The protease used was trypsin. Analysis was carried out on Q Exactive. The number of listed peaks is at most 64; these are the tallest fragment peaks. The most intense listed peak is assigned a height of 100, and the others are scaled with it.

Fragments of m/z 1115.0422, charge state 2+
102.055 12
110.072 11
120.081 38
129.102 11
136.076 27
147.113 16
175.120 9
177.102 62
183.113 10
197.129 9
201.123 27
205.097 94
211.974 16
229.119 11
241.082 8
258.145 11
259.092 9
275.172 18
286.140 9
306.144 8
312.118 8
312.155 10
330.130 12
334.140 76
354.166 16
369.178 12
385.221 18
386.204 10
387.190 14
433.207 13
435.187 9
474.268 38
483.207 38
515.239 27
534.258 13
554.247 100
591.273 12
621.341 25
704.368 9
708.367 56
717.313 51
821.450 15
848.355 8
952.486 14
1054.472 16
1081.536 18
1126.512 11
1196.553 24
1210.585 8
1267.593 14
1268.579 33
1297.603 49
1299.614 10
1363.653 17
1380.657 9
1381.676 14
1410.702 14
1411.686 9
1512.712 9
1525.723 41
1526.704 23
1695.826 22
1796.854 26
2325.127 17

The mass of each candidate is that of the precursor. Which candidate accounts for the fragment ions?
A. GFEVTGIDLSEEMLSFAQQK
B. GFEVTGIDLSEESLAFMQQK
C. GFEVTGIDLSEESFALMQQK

A
Matches among the b and y ions: 20 for A, 16 for B and 16 for C.

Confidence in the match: 99%
Annotation: y1 (147.113), y2 (275.172), y4 (474.268), y5 (621.341), y6 (708.367), y7 (821.450), y8 (952.486), y9 (1081.536), y10 (1210.585), y11 (1297.603), y12 (1410.702), y13 (1525.723), y15 (1695.826), y16 (1796.854), b2 (205.097), b3 (334.140), b4 (433.207), b5 (534.258), b6 (591.273), b7 (704.368), y1-H2O (129.102), y2-NH3 (258.145), y3-H2O (385.221), y3-NH3 (386.204), a2 (177.102), a3 (306.144), int(VT-H2O) (183.113), int(VT) (201.123), int(EV) (229.119), int(EE-H2O) (241.082), int(EE) (259.092), int(GID) (286.140), int(EVTG) (387.190), immonium E (102.055), immonium F (120.081)